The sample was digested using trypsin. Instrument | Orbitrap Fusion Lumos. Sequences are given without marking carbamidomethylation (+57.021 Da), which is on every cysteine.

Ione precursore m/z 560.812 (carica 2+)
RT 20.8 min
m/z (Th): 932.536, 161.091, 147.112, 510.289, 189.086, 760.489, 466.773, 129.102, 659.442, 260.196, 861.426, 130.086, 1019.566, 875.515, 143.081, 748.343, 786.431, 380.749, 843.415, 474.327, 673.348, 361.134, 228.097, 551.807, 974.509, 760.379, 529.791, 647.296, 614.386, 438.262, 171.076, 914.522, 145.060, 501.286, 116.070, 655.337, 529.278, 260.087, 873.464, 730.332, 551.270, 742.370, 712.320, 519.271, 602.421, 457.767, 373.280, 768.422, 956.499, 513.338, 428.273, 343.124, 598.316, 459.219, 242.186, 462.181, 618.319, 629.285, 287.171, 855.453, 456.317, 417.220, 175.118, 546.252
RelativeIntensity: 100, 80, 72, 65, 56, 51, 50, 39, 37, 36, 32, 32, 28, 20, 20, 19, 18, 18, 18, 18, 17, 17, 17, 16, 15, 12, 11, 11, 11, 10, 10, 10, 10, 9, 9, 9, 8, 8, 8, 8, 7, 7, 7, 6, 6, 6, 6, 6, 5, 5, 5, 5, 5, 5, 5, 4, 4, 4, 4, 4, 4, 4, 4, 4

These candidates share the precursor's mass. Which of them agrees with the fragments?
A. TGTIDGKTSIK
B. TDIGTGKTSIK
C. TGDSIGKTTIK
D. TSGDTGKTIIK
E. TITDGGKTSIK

D, namely TSGDTGKTIIK. Looking at matched b and y ions, we get 7 for A, 7 for B, 10 for C, 21 for D and 7 for E.

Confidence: near certain
Ion assignments: y9 = 932.536 | a2 = 161.091 | y1 = 147.112 | y10++ = 510.289 | b2 = 189.086 | y7 = 760.489 | y9++ = 466.773 | y1-H2O = 129.102 | y6 = 659.442 | y2 = 260.196 | b9 = 861.426 | y1-NH3 = 130.086 | y10 = 1019.566 | y8 = 875.515 | b8 = 748.343 | y7++ = 380.749 | b9-H2O = 843.415 | y4 = 474.327 | b4 = 361.134 | b3-H2O = 228.097 | prec-H2O++ = 551.807 | b10 = 974.509 | b7 = 647.296 | y8++ = 438.262 | b2-H2O = 171.076 | y9-H2O = 914.522 | SG internal = 145.060 | y10-H2O++ = 501.286 | SGD internal = 260.087 | b8-H2O = 730.332 | y5 = 602.421 | y9-H2O++ = 457.767 | y3 = 373.280 | b10-H2O = 956.499 | b4-H2O = 343.124 | y2-H2O = 242.186 | b5 = 462.181 | b7-H2O = 629.285 | TGK internal = 287.171 | y4-H2O = 456.317